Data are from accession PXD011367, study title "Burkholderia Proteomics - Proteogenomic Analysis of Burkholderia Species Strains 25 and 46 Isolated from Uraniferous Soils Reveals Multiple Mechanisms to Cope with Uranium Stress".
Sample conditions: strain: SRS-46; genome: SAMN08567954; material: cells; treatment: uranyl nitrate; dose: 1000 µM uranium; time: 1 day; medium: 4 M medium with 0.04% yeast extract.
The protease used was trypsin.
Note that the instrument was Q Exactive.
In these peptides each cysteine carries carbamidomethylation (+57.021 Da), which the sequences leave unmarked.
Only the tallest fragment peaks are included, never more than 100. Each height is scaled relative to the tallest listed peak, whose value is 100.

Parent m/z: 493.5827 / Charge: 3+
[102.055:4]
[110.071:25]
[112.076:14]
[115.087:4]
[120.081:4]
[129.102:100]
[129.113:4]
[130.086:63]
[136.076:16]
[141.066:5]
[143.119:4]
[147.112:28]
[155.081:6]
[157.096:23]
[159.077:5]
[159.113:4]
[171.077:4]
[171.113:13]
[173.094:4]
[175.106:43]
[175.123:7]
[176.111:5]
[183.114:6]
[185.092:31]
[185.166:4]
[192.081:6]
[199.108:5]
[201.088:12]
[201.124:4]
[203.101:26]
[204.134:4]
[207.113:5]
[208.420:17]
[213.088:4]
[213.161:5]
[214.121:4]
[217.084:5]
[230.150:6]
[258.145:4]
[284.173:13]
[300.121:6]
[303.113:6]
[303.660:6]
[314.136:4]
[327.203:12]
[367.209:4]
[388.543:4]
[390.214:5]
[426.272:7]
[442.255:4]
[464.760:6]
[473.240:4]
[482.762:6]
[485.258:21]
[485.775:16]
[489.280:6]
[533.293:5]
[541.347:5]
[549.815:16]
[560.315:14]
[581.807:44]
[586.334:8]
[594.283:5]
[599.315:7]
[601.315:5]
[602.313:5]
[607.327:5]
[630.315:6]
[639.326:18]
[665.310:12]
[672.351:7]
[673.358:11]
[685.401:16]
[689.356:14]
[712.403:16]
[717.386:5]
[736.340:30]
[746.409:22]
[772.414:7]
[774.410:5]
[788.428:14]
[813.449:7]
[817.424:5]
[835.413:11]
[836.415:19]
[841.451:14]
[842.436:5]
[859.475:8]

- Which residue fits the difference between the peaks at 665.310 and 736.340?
  That is a gap of 71.030, so it matches alanine (A) (residue mass 71.037).

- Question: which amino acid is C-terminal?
  K (lysine).

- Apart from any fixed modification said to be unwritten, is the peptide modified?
  Yes. To be listed: oxidation on M11.

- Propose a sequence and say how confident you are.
  TTDPTKVAAYM[+15.9949]HK
How sure: 0.99
Other candidates: none in contention

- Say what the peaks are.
  129.102 [y1-18], 130.086 [y1-17], 175.106 [a2], 185.092 [b2-18], 736.340 [y6], 147.112 [y1], 203.101 [b2], 110.071 [immonium H], 136.076 [immonium Y], 689.356 [y12(2+)], 284.173 [y2], 665.310 [y5], 327.203 [internal PTK], 835.413 [y7], 672.351 [y6-64], 426.272 [internal PTKV], 300.121 [b3-18], 630.315 [y11-17(2+)], 176.111 [a2 M+1], 314.136 [internal TDP], 367.209 [y3-64]

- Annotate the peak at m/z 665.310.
  The m/z 665.310 peak is y5, meaning the last 5 residues (AYMHK), charge 1+.